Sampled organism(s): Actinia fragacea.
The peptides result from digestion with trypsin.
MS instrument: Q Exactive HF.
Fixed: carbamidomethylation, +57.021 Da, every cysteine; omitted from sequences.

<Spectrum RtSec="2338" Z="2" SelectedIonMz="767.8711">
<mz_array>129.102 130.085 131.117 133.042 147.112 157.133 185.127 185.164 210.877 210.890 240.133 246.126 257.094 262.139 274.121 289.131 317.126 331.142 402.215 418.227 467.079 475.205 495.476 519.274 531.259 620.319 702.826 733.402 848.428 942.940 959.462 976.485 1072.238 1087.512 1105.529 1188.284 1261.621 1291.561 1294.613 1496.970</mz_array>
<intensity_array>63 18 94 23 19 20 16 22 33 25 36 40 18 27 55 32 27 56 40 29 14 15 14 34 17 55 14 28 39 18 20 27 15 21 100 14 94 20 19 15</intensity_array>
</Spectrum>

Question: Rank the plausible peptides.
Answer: LCGVEQDLTTGVDK [almost certain, 99%]

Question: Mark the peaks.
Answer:
147.11,y1
262.14,y2
418.23,y4
519.27,y5
620.32,y6
733.40,y7
848.43,y8
976.49,y9
1105.53,y10
1261.62,y12
274.12,b2
331.14,b3
129.10,y1-18
130.09,y1-17
959.46,y9-17
1087.51,y10-18
246.13,a2
317.13,int. CGV
133.04,imm C(cam)